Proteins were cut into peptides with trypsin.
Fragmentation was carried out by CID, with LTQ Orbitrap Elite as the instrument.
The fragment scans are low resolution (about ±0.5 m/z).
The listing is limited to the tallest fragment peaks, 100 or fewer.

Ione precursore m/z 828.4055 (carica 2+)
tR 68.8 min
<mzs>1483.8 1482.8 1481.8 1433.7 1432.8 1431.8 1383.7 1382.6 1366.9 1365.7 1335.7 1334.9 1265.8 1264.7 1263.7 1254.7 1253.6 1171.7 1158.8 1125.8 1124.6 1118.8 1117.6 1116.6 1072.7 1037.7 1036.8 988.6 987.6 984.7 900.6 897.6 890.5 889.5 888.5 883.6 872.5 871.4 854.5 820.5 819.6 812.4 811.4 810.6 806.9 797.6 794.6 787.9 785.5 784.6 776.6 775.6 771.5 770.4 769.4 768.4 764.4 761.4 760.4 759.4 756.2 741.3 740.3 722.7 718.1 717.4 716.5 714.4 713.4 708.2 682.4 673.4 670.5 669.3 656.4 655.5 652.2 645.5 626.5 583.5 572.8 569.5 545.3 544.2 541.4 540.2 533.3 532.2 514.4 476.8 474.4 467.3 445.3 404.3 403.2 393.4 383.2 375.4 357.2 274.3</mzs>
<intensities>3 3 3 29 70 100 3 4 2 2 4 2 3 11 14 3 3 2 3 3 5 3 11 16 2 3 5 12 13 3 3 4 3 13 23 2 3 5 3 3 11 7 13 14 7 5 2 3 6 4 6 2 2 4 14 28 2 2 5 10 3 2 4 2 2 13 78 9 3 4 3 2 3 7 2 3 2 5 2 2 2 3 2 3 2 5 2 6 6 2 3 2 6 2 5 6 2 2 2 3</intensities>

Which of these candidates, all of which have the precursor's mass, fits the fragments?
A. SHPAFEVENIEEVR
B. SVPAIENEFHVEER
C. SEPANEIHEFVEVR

Choose A, SHPAFEVENIEEVR. Ion matches (b and y): 23 for A, 7 for B and 8 for C.

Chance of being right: 99%
Peaks accounted for:
274.3  y2
403.2  y3
514.4  y4-H2O
532.2  y4
533.3  y4 isotope
540.2  b5
541.4  b5 isotope
645.5  y5
669.3  b6
716.5  y12²⁺
759.4  y6
760.4  y6 isotope
768.4  b7
769.4  b7 isotope
819.6  precursor-H2O²⁺
871.4  y7-NH3
888.5  y7
889.5  y7 isotope
987.6  y8
1116.6  y9
1117.6  y9 isotope
1124.6  b10
1125.8  b10 isotope
1253.6  b11
1263.7  y10
1264.7  y10 isotope
1365.7  b12-NH3
1366.9  b12-NH3 isotope
1382.6  b12
1383.7  b12 isotope
1431.8  y12
1432.8  y12 isotope
1481.8  b13
1482.8  b13 isotope